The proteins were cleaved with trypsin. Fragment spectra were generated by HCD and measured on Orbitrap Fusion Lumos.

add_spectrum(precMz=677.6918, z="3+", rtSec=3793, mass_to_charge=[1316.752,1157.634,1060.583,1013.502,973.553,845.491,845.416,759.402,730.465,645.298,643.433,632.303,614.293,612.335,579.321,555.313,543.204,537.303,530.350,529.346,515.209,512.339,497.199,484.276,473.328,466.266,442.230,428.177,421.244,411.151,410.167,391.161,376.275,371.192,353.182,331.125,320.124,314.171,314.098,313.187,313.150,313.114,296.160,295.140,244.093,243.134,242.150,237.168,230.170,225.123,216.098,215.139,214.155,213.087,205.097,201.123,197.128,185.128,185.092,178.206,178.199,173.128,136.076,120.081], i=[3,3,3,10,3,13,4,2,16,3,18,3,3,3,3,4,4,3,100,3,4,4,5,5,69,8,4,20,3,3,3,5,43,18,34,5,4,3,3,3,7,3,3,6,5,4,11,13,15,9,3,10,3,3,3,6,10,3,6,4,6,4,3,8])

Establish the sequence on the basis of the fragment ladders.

The precursor at m/z 677.6918 with charge 3+ has a neutral mass of 2030.054 Da.

y ladder, starting at 19.018 for water plus a proton, read from the C-terminus:
y1 376.275: +357.257 = K(+229.16)
y2 473.328: +97.053 = P
y3 530.350: +57.022 = G
y4 643.433: +113.083 = L/I
y5 730.465: +87.032 = S
y6 845.491: +115.026 = D
y7 973.553: +128.062 = Q
y8 1060.583: +87.030 = S
y9 1157.634: +97.051 = P
Last y -> MH+ (whole peptide): 873.43 = an open gap

With a proton (1.007) as the starting point, the b ladder from the N-terminus reads:
b2 243.134: +242.127 = possibly E + L/I (order not shown)
b3 371.192: +128.058 = Q
b4 484.276: +113.084 = L/I
b5 555.313: +71.037 = A
b6 612.335: +57.022 = G
b7 759.402: +147.067 = F

Across the two ladders, b 759.402 to the complement of y 1157.634: 115.03 = D

Reading, N- to C-terminus: [242.127 Da]QLAGFDPSQDSLGPK[TMT6plex] (unresolved stretches are given as masses). Each L may be isoleucine.

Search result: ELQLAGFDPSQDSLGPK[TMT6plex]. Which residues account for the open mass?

Gap 242.127 -> EL (242.127)
Its calculated mass is 2030.052 Da, and the precursor gives 2030.054.

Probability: 0.99
Ions assigned: 376.275: y1, 473.328: y2, 237.168: y2 2+, 530.350: y3, 643.433: y4, 730.465: y5, 845.491: y6, 973.553: y7, 1060.583: y8, 1157.634: y9, 579.321: y9 2+, 243.134: b2, 371.192: b3, 484.276: b4, 555.313: b5, 612.335: b6, 759.402: b7, 512.339: y3-H2O, 225.123: b2-H2O, 353.182: b3-H2O, 466.266: b4-H2O, 537.303: b5-H2O, 215.139: a2, 173.128: internal SL-CO, 185.092: internal PS, 185.128: internal LA, 201.123: internal SL, 205.097: internal GF, 213.087: internal DP, 214.155: internal LQ-CO, 216.098: internal SQ, 242.150: internal LQ, 244.093: internal QD, 295.140: internal PSQ-H2O, 313.114: internal SQD-H2O, 313.150: internal PSQ, 313.187: internal QLA, 320.124: internal GFD, 331.125: internal SQD, 391.161: internal AGFD, 428.177: internal DPSQ, 515.209: internal PSQDS, 120.081: imm F, 230.170: whole tag